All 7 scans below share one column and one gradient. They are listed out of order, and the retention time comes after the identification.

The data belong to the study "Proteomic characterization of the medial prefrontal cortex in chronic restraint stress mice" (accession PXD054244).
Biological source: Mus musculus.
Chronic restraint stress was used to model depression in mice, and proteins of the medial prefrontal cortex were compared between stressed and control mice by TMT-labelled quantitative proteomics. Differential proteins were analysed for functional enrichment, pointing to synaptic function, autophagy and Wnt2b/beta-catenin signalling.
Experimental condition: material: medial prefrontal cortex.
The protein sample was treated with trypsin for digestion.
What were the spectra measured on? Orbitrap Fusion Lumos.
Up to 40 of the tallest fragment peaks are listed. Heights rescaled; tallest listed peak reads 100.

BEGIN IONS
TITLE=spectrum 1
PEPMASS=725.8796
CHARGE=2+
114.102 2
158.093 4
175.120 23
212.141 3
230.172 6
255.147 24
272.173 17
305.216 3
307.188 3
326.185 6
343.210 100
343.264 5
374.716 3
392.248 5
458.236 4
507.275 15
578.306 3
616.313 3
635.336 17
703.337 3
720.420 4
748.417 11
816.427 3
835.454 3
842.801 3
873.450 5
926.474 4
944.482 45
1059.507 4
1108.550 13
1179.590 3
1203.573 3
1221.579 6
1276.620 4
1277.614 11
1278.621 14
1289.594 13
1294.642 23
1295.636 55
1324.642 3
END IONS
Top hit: (tmtpro)-SDAGISSADAPR
Match confidence: 0.99
Assigned peaks: 158.093 y1-NH3; 175.120 y1; 255.147 y2-NH3; 272.173 y2; 305.216 intact tag; 326.185 y3-NH3; 343.210 y3; 392.248 b1; 458.236 y4; 507.275 b2; 578.306 b3; 616.313 y6; 635.336 b4; 703.337 y7; 720.420 a5; 748.417 b5; 816.427 y8; 835.454 b6; 873.450 y9; 926.474 y10-H2O; 944.482 y10; 1059.507 y11; 1108.550 b9; 1179.590 b10; 1276.620 b11
tR = 23.1 min

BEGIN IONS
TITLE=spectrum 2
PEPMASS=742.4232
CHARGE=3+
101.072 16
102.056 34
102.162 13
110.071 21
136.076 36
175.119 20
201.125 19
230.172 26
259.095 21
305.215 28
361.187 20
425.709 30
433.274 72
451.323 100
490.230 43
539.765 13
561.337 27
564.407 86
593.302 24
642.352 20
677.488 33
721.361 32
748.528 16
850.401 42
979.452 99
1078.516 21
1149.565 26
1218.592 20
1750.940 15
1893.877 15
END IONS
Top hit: (tmtpro)-QC(cam)QEEVASLQAILK(tmtpro)
Match confidence: 0.99
Assigned peaks: 101.072 imm. Q; 102.056 imm. E; 201.125 int SL; 259.095 int EE; 305.215 intact tag; 433.274 b1; 451.323 y1; 564.407 y2; 593.302 b2; 677.488 y3; 721.361 b3; 748.528 y4; 850.401 b4; 979.452 b5; 1078.516 b6; 1149.565 b7; 1218.592 b8-H2O
tR = 49.6 min

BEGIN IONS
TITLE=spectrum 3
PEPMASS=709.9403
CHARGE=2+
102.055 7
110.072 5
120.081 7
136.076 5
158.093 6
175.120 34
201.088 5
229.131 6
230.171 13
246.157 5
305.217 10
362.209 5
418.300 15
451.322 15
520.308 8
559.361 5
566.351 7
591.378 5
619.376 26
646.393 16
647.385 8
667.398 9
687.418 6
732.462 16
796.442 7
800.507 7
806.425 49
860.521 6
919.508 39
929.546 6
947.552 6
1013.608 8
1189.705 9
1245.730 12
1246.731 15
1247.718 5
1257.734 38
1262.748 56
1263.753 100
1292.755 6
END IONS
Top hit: (tmtpro)-TNVIQSLLAR
Match confidence: 0.99
Assigned peaks: 158.093 y1-NH3; 175.120 y1; 229.131 y2-NH3; 246.157 y2; 305.217 intact tag; 520.308 b2; 559.361 y5; 591.378 a3; 619.376 b3; 687.418 y6; 732.462 b4; 800.507 y7; 860.521 b5; 929.546 b6-H2O; 947.552 b6; 1013.608 y9
tR = 50.0 min

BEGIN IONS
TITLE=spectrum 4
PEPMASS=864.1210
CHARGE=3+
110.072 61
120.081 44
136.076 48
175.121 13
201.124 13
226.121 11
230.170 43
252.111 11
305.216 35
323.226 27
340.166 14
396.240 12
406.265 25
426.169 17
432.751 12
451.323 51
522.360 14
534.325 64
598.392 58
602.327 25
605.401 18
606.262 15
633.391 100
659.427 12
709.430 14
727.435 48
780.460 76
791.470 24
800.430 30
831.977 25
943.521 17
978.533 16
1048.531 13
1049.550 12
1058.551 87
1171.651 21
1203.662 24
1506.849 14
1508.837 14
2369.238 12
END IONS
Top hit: (tmtpro)-TQVFYDISEPQNHEFK(tmtpro)
Match confidence: 0.99
Assigned peaks: 110.072 imm. H; 120.081 imm. F; 136.076 imm. Y; 201.124 int IS; 226.121 int PQ; 252.111 int NH; 305.216 intact tag; 340.166 int PQN; 406.265 b1; 426.169 int FYD; 432.751 y4^2; 451.323 y1; 534.325 b2; 598.392 y2; 602.327 y7^2; 605.401 a3; 606.262 int PQNHE; 633.391 b3; 709.430 y3-H2O; 727.435 y3; 780.460 b4; 943.521 b5; 978.533 y5; 1058.551 b6; 1171.651 b7; 1203.662 y7
tR = 41.2 min

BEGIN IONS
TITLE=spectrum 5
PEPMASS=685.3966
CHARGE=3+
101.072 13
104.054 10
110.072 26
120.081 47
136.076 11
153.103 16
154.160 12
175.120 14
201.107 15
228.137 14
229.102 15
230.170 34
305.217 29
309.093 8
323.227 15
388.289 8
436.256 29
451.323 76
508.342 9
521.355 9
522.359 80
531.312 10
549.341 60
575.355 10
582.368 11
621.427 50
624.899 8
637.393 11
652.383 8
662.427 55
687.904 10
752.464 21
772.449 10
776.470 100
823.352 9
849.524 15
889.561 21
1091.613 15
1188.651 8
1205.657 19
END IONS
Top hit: (tmtpro)-MLLNLSDNPMVAK(tmtpro)
Match confidence: 0.99
Assigned peaks: 104.054 imm. M; 201.107 int PM-CO; 228.137 int LN; 229.102 int PM; 305.217 intact tag; 436.256 b1; 451.323 y1; 522.359 y2; 549.341 b2; 621.427 y3; 662.427 b3; 752.464 y4; 776.470 b4; 849.524 y5; 889.561 b5; 1091.613 b7; 1205.657 b8
tR = 51.9 min

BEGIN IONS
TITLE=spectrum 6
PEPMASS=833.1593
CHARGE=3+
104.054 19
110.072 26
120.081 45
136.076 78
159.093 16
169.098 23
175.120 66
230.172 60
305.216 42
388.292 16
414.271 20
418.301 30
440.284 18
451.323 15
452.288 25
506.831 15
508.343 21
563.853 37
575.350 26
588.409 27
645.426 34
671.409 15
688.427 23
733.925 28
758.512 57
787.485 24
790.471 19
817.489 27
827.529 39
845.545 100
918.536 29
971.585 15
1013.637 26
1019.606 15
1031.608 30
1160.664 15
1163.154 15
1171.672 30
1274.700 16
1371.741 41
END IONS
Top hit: (tmtpro)-FK(tmtpro)QNPNELMVTWILR
Match confidence: 0.90
Assigned peaks: 104.054 imm. M; 120.081 imm. F; 159.093 imm. W; 175.120 y1; 305.216 intact tag; 452.288 b1; 506.831 b3^2; 563.853 b4^2; 688.427 y5; 733.925 b7^2; 787.485 y6; 790.471 b8^2; 918.536 y7; 1031.608 y8; 1160.664 y9; 1274.700 y10; 1371.741 y11
tR = 54.0 min

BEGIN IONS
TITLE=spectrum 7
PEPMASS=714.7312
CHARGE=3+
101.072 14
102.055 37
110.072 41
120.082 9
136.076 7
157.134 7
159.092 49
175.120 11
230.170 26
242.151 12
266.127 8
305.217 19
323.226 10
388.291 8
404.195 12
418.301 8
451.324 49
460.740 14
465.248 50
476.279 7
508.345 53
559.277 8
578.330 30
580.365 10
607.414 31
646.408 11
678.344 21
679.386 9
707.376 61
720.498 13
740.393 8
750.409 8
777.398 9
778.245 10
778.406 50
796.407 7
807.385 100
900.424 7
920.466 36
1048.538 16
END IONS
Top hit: (tmtpro)-GNSDELQC(cam)TLLVGK(tmtpro)
Match confidence: 0.99
Assigned peaks: 101.072 imm. Q; 102.055 imm. E; 305.217 intact tag; 451.324 y1; 476.279 b2; 508.345 y2; 607.414 y3; 678.344 b4; 720.498 y4; 807.385 b5; 920.466 b6; 1048.538 b7
tR = 42.9 min